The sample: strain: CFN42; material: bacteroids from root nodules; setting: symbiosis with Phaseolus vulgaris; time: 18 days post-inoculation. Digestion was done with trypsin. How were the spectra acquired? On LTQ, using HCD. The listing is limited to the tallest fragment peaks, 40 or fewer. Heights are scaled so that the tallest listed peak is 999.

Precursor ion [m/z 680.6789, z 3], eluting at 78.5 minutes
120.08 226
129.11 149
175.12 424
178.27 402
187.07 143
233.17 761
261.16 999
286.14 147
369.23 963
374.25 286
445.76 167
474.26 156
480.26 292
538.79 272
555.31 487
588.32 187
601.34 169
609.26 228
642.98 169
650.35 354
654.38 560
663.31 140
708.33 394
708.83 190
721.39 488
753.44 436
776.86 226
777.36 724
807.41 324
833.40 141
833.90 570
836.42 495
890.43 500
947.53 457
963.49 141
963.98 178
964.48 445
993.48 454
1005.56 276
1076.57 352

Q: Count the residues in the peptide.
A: Residue count: 18.

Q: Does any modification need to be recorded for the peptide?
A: Yes. To be listed: deamidation on N11.

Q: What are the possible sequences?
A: IFILHADHEQN[+0.9840]ASTSTVR [confident]

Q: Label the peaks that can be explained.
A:
imm F	120.08
y1+	175.12
int AD	187.07
a2+	233.17
b2+	261.16
b3+	374.25
b8++	474.26
b9++	538.79
y17+++	642.98
y6+	650.35
y13++	708.83
y7+	721.39
y14++	777.36
b15++	833.40
y15++	833.90
y8+	836.42
y17++	963.98
y9+	964.48
b9+	1076.57